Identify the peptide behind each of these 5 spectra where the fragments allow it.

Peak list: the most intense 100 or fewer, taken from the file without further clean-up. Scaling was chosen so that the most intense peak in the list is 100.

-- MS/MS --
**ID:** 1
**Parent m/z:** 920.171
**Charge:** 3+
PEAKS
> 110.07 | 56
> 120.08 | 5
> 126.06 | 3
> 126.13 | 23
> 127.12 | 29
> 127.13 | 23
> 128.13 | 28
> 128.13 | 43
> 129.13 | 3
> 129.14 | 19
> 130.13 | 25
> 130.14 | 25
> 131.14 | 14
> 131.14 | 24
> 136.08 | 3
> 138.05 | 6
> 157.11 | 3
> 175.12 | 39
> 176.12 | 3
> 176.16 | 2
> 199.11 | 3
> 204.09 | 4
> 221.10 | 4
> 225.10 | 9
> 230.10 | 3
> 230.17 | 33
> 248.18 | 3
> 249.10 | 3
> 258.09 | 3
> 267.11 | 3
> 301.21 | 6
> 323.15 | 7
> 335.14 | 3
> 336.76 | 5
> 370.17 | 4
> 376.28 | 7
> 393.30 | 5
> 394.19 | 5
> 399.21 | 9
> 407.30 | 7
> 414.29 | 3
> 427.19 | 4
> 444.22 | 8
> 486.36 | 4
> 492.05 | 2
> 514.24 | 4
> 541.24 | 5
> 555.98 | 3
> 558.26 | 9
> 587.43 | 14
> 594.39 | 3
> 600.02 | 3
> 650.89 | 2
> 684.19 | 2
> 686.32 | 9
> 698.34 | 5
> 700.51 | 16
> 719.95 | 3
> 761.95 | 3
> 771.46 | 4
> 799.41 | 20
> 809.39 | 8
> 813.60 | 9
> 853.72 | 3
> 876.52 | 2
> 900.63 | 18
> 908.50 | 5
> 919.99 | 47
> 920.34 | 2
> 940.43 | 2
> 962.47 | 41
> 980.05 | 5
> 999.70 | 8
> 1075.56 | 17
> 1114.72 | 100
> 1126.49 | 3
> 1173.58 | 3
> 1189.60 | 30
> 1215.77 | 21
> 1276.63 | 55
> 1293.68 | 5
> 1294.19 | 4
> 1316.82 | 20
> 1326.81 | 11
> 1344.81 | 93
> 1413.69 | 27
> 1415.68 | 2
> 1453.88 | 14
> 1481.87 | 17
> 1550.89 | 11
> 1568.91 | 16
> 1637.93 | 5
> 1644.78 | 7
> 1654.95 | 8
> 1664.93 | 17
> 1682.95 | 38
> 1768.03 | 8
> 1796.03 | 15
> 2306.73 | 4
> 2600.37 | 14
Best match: [TMT6plex]-K[TMT6plex]LISVDTEHSNIYLQNGPDR at M+1
Estimated confidence: high
Other contenders: -
Chemical formula: C115[13C]8H199N31[15N]2O38
Cleavages seen: 17 of 19
Annotated peaks: b6 (1114.72); b8 (1344.81); immonium H (110.07); y11 (1276.63); reporter ion (128.13); y8 (962.47); y1 (175.12); b11 (1682.95); cleaved tag (230.17); y10 (1189.60); reporter ion (127.12); reporter ion (128.13); y12 (1413.69); reporter ion (130.13); reporter ion (130.14); reporter ion (131.14); reporter ion (127.13); reporter ion (126.13); b7 (1215.77); y7 (799.41); a8 (1316.82); reporter ion (129.14); b4 (900.63); y9 (1075.56); b11-H2O (1664.93); b9 (1481.87); b2 (700.51); b10 (1568.91); b12 (1796.03); a9 (1453.88); b1 (587.43); reporter ion (131.14); b8-H2O (1326.81); b10-H2O (1550.89); y5 (558.26); int(HS) (225.10); b3 (813.60); y6 (686.32); a11 (1654.95); b5 (999.70); y4 (444.22); a12 (1768.03); b3^2 (407.30); b13^2 (980.05); y5-NH3 (541.24); y12-H2O^2 (698.34); y4-NH3 (427.19); y3-NH3 (370.17); reporter ion (129.13); int(EH) (267.11); immonium Y (136.08); y1+i (176.12); int(EH-H2O) (249.10); y1-H2O (157.11)

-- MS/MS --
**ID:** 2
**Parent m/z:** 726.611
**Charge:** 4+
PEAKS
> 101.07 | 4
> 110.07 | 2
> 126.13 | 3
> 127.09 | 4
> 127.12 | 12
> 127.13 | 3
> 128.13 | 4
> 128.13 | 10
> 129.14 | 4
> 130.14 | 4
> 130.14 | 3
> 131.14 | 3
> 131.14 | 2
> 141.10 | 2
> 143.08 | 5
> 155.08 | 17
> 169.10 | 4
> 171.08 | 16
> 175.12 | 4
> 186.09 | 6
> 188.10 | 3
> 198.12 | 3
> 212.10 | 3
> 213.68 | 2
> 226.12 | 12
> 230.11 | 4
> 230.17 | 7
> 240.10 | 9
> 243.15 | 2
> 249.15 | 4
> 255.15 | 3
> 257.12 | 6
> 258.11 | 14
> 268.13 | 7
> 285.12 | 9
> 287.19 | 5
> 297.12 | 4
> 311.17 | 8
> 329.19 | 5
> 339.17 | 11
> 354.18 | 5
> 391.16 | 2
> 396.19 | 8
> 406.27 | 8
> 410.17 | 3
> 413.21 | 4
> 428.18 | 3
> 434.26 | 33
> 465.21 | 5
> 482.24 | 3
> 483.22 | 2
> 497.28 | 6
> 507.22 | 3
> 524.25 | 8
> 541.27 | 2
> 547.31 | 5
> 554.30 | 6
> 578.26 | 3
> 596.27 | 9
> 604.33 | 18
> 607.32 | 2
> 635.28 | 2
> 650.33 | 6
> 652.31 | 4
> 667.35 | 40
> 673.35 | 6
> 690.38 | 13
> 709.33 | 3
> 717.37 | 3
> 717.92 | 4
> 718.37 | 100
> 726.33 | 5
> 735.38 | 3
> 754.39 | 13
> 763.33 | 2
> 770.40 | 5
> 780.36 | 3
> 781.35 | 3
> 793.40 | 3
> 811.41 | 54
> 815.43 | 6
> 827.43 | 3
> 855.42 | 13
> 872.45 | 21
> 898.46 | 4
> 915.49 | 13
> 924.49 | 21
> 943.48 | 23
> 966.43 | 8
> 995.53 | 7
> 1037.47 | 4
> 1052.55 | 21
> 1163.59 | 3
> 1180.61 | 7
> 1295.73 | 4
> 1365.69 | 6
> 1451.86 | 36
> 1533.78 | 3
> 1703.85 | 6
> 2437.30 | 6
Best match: [TMT6plex]-GFP[Oxidation]GNPGAP[Oxidation]GSP[Oxidation]GPAGQQGAIGSP[Oxidation]GPAGPR
Estimated confidence: medium
Other contenders: -
Annotated peaks: b5 (718.37); y9 (811.41); y7 (667.35); b2 (434.26); b8 (943.48); y12 (1052.55); b7 (872.45); y10 (924.49); b4 (604.33); int(PG) (155.08); int(P[Oxidation]G) (171.08); int(P[Oxidation]GS) (258.11); a5 (690.38); b7-NH3 (855.42); y8 (754.39); a8 (915.49); reporter ion (127.12); int(PGA) (226.12); int(PGAP[Oxidation]) (339.17); reporter ion (128.13); int(P[Oxidation]GS-H2O) (240.10); int(P[Oxidation]GN) (285.12); int(PGAP[Oxidation]G) (396.19); int(P[Oxidation]GPAGQ) (524.25); a2 (406.27); y13 (1180.61); int(P[Oxidation]GP) (268.13); y11 (995.53); cleaved tag (230.17); y15 (1365.69); b6 (815.43); y5 (497.28); y7-NH3 (650.33); int(GQ) (186.09); y6 (554.30); y19 (1703.85); int(QQ) (257.12); int(P[Oxidation]G-CO) (143.08); b1 (287.19); int(PAGQ) (354.18); y3 (329.19); b3 (547.31); int(PG-CO) (127.09); reporter ion (129.14); reporter ion (130.14); int(PA) (169.10); y1 (175.12); y5^2 (249.15); immonium Q (101.07); reporter ion (128.13); reporter ion (131.14); int(P[Oxidation]GSP[Oxidation]G) (428.18); y17 (1533.78); y13-NH3 (1163.59); reporter ion (130.14); reporter ion (127.13); y9-H2O (793.40); y2-NH3 (255.15); int(PAGQQ) (482.24); reporter ion (126.13); int(NP) (212.10); int(PGAP[Oxidation]GS) (483.22); reporter ion (131.14); int(PA-CO) (141.10)

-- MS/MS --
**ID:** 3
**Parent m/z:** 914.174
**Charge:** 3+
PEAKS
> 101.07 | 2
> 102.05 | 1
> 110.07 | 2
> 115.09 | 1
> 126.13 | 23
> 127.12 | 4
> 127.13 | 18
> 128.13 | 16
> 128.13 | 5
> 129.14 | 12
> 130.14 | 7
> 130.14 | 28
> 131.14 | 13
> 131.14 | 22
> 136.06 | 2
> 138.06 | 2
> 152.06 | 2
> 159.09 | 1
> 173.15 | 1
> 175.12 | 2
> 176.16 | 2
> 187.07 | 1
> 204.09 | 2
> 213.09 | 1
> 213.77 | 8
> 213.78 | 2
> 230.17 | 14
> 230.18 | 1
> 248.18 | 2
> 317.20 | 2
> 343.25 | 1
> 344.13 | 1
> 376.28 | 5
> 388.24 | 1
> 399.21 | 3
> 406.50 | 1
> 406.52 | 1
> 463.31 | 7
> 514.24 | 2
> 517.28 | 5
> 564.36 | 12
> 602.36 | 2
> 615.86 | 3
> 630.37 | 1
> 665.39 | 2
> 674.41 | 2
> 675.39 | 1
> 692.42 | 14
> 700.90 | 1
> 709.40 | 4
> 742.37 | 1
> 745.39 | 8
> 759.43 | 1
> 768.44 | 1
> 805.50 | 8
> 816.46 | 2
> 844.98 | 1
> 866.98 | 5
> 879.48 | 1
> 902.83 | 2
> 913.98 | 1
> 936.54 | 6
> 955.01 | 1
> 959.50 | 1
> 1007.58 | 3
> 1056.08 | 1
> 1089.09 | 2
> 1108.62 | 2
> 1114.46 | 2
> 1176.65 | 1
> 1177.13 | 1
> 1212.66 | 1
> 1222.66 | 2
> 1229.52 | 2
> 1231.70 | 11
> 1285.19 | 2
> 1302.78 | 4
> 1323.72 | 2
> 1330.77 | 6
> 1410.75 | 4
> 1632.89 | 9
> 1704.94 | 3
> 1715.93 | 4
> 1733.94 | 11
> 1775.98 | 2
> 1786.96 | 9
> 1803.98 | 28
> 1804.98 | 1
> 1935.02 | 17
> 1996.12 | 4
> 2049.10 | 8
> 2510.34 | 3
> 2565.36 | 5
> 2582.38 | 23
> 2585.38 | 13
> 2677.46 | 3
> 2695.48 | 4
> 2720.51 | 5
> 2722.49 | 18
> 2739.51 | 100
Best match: [TMT6plex]-SAELN[Deamidated]K[TMT6plex]EVSTNTAMIQTSK[TMT6plex]
Estimated confidence: high
Other contenders: -
Chemical formula: C108[13C]12H205N26[15N]3O40S
Cleavages seen: 17 of 18
Annotated peaks: reporter ion (130.14); reporter ion (126.13); reporter ion (131.14); reporter ion (127.13); reporter ion (128.13); y4 (692.42); cleaved tag (230.17); reporter ion (131.14); reporter ion (129.14); y3 (564.36); b7 (1231.70); b12 (1733.94); b11 (1632.89); b13-H2O (1786.96); b15 (2049.10); y5 (805.50); b5 (745.39); reporter ion (130.14); y2 (463.31); b8 (1330.77); y6 (936.54); y1 (376.28); reporter ion (128.13); b3 (517.28); y14 (1996.12); reporter ion (127.12); b12-H2O (1715.93); a8 (1302.78); y11 (1410.75); b9^2 (709.40); y7 (1007.58); y9 (1222.66); y8 (1108.62); b1 (317.20); b16^2 (1089.09); immonium Q (101.07); y10 (1323.72); y4-H2O (674.41); y18^2 (1212.66); b4 (630.37); b2 (388.24); b14-H2O^2 (959.50); immonium E (102.05); y4-NH3 (675.39); y15^2 (1056.08)

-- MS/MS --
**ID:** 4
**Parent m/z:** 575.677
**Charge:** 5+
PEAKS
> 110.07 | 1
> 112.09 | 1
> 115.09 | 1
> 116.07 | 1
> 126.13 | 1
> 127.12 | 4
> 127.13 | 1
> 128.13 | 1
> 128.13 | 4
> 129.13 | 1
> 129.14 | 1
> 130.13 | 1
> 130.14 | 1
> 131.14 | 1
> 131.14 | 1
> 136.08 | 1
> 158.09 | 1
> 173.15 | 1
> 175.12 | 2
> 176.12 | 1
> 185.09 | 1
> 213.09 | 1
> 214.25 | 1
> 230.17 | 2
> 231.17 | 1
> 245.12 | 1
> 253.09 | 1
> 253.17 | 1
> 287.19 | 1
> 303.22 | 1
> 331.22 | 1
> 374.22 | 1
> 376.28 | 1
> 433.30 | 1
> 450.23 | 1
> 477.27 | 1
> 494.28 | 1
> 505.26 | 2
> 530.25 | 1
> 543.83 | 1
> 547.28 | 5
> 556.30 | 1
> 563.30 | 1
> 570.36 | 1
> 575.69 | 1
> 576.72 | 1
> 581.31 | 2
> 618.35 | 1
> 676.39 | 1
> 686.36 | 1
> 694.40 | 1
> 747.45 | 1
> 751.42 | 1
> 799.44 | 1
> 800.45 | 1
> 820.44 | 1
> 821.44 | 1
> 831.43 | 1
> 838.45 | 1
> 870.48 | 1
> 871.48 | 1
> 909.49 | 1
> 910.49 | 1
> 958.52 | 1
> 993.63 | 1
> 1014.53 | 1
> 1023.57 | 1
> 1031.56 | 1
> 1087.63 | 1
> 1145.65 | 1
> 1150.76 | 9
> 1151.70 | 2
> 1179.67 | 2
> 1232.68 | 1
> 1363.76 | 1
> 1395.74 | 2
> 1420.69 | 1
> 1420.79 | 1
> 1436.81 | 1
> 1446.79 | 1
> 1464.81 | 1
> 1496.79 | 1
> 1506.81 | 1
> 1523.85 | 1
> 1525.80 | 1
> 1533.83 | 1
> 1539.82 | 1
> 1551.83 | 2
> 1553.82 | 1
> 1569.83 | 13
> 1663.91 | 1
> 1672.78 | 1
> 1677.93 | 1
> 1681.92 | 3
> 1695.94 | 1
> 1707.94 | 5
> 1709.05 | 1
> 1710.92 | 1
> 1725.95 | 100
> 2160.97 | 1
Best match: no confident match

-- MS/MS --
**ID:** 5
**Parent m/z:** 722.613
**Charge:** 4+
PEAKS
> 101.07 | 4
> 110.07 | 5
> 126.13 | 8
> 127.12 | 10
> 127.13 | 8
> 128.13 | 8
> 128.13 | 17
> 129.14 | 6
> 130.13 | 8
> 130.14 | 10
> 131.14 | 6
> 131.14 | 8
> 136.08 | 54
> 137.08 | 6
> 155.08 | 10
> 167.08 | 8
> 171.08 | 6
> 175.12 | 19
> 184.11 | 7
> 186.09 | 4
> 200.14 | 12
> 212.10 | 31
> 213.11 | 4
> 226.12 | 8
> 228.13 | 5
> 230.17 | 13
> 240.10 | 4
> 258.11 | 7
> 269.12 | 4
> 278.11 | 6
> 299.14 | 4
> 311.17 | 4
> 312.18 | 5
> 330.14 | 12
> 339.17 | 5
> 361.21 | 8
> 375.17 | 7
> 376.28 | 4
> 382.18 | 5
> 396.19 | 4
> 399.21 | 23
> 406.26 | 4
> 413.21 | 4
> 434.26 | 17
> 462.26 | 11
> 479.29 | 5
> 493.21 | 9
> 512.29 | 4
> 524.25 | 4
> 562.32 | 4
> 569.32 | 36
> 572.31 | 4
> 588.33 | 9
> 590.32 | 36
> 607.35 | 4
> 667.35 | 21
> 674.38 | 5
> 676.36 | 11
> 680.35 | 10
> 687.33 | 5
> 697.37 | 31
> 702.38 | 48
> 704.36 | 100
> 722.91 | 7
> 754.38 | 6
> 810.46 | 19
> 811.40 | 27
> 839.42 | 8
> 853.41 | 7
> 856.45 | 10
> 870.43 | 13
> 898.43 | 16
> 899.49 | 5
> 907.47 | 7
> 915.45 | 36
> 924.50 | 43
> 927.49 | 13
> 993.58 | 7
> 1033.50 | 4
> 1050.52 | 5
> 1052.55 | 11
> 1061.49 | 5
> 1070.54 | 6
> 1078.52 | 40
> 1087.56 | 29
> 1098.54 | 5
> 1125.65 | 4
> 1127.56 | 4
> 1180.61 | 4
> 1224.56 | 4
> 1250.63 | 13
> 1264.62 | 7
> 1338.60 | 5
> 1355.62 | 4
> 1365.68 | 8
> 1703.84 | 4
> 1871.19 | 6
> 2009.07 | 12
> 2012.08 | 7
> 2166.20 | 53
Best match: [TMT6plex]-GFPGNPGAP[Oxidation]GSP[Oxidation]GPAGQQGAIGSP[Oxidation]GPAGPR
Estimated confidence: very low
Other contenders: [TMT6plex]-GFPGNPGAP[Oxidation]GSP[Oxidation]GPAGQQGAIGSPGP[Oxidation]AGPR [very low]; [TMT6plex]-GFPGNPGAP[Oxidation]GSP[Oxidation]GPAGQQGAIGSPGPAGP[Oxidation]R [very low]
Too few site-determining ions to place the modification firmly.
Annotated peaks, assuming the first: b5 (702.38); y10 (924.50); y21-H2O^2 (915.45); y9 (811.40); y7 (667.35); y1 (175.12); reporter ion (128.13); b2 (434.26); b8 (927.49); cleaved tag (230.17); y12 (1052.55); b7 (856.45); reporter ion (127.12); reporter ion (130.14); b4 (588.33); reporter ion (127.13); b7-NH3 (839.42); reporter ion (131.14); y15 (1365.68); int(PGA) (226.12); reporter ion (126.13); reporter ion (130.13); reporter ion (128.13); int(P[Oxidation]GS) (258.11); reporter ion (129.14); reporter ion (131.14); y8 (754.38); a8 (899.49); a5 (674.38); int(PGAP[Oxidation]) (339.17); immonium Q (101.07); y19 (1703.84); y13 (1180.61); int(P[Oxidation]GPAGQ) (524.25); int(PGN) (269.12); a2 (406.26); int(P[Oxidation]GS-H2O) (240.10); int(PGAP[Oxidation]G) (396.19)

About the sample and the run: Organism(s): Homo sapiens. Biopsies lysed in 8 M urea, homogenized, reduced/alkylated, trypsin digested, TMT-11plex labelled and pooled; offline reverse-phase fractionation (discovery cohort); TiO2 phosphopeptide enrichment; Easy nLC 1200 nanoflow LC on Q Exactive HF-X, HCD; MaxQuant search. The sample was digested using trypsin. Instrument | Q Exactive HF-X. Peaks come from MaxQuant's processed lists, in which most multiply charged fragments are given as 1+.